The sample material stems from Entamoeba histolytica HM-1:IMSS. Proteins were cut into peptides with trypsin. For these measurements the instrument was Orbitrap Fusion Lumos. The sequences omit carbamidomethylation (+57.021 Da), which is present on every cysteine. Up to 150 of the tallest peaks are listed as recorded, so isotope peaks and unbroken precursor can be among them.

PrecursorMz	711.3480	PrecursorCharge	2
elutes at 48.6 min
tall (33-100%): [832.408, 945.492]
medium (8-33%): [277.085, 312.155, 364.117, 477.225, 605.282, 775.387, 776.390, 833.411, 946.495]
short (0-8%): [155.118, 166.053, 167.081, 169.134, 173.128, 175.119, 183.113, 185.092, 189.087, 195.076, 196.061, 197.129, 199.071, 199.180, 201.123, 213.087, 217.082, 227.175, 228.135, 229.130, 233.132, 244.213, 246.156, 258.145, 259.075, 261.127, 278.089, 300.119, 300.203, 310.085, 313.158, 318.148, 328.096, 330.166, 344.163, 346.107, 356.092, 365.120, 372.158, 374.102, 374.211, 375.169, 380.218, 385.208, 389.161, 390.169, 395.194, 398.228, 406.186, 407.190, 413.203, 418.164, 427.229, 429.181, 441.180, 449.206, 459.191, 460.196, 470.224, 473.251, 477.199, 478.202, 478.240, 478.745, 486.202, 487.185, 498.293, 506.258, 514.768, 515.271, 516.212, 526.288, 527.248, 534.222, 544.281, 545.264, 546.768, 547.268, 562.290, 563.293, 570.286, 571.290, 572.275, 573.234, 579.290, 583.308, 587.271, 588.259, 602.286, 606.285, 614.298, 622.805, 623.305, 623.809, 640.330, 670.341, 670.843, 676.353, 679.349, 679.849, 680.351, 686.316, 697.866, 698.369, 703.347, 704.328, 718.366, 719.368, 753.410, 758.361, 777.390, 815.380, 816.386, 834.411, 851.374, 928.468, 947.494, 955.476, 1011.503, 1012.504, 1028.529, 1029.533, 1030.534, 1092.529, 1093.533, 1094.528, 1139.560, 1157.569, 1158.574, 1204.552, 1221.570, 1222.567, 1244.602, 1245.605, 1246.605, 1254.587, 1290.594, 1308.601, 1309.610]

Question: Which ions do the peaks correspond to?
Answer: 175.119 y1, 246.156 y2, 406.186 y3, 477.225 y4, 605.282 y5, 718.366 y6, 775.387 y7, 832.408 y8, 945.492 y9, 473.251 y9++, 1092.529 y10, 546.768 y10++, 1221.570 y11, 1308.601 y12, 201.123 b2, 330.166 b3, 477.199 b4, 704.328 b7, 229.130 y2-NH3, 389.161 y3-NH3, 588.259 y5-NH3, 758.361 y7-NH3, 815.380 y8-NH3, 928.468 y9-NH3, 1028.529 y10-CH4SO, 514.768 y10-CH4SO++, 1157.569 y11-CH4SO, 1204.552 y11-NH3, 602.286 y11-H2O++, 1244.602 y12-CH4SO, 1290.594 y12-H2O, 183.113 b2-H2O, 312.155 b3-H2O, 413.203 b4-CH4SO, 459.191 b4-H2O, 526.288 b5-CH4SO, 572.275 b5-H2O, 583.308 b6-CH4SO, 640.330 b7-CH4SO, 686.316 b7-H2O, 753.410 b8-CH4SO, 173.128 a2, 449.206 a4, 679.349 precursor-CH4SO++, 189.087 int SE-CO, 199.071 int SE-H2O, 217.082 int SE, 228.135 int LGG, 233.132 int M[Oxidation]L-CO, 259.075 int EM[Oxidation]-H2O, 261.127 int M[Oxidation]L, 277.085 int EM[Oxidation], 318.148 int M[Oxidation]LG, 346.107 int SEM[Oxidation]-H2O, 364.117 int SEM[Oxidation], 372.158 int EM[Oxidation]L-H2O, 375.169 int M[Oxidation]LGG, 390.169 int EM[Oxidation]L, 278.089 int EM[Oxidation] 13C, 313.158 b3-H2O 13C, 365.120 int SEM[Oxidation] 13C, 407.190 y3 13C, 460.196 b4-H2O 13C, 478.202 b4 13C, 515.271 y10-CH4SO++ 13C, 547.268 y10++ 13C, 606.285 y5 13C, 679.849 precursor-CH4SO++ 13C, 680.351 precursor-CH4SO++ 13C2, 719.368 y6 13C, 776.390 y7 13C, 777.390 y7 13C2, 816.386 y8-NH3 13C, 833.411 y8 13C, 834.411 y8 13C2, 946.495 y9 13C, 947.494 y9 13C2, 1029.533 y10-CH4SO 13C, 1030.534 y10-CH4SO 13C2, 1093.533 y10 13C, 1094.528 y10 13C2, 1158.574 y11-CH4SO 13C, 1222.567 y11 13C, 1245.605 y12-CH4SO 13C, 1246.605 y12-CH4SO 13C2, 1309.610 y12 13C

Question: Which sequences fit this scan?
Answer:
1) ISEM[Oxidation]LGGLQACAR, 99%

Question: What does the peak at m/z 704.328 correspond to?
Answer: At m/z 704.328 the ion is b7, which denotes the first 7 residues (ISEMLGG), charge 1+.

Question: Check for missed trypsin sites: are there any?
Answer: No site was missed.

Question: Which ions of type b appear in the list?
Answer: b2, b3, b4 and b7.